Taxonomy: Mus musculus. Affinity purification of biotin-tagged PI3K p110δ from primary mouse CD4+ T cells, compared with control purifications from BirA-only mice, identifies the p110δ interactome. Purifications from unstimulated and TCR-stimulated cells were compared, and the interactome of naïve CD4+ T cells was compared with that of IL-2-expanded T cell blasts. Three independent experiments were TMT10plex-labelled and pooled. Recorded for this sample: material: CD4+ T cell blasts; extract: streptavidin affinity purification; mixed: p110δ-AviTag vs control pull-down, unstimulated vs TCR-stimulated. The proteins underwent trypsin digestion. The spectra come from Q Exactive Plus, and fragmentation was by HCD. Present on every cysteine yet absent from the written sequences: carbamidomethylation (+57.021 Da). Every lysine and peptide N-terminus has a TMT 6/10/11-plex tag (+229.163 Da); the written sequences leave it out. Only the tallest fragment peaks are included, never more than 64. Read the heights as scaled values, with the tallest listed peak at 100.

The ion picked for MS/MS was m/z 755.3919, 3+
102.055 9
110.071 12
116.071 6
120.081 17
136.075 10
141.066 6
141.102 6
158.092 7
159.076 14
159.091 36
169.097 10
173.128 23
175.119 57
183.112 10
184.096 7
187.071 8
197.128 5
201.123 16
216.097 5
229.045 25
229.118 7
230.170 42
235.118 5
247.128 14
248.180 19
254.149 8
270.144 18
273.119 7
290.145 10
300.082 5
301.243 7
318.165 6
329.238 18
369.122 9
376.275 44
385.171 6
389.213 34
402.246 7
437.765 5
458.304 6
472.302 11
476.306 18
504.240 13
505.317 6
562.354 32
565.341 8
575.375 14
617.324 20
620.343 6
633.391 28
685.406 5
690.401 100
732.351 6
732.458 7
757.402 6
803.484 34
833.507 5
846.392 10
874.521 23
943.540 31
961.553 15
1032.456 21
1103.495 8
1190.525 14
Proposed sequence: VFVDLASISAGENDIDVDR (very strong, 99%)
Formula: C95[13C]4H159N24[15N]O35 | Calculated monoisotopic mass: 2263.1535 Da | Cleavages seen: 17 of 18 | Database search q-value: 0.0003 | Protein: E3 ubiquitin-protein ligase RNF213 (Rnf213, E9Q555) | Position in protein: 1406-1424 | Organism: Mus musculus
Assignments: y1 (175.119); y2 (290.145); y3 (389.213); y4 (504.240); y5 (617.324); y6 (732.351); y7 (846.392); y9 (1032.456); y10 (1103.495); y11 (1190.525); b1 (329.238); b2 (476.306); b3 (575.375); b4 (690.401); b5 (803.484); b6 (874.521); b7 (961.553); y1-NH3 (158.092); y2-NH3 (273.119); b7-H2O (943.540); a1 (301.243); internal AS-H2O (141.066); internal AS (159.076); internal SI-CO (173.128); internal SI-H2O (183.112); internal GE (187.071); internal SI (201.123); internal SAG (216.097); internal DL (229.118); Imm-E (102.055); Imm-F (120.081); intact tag (230.170)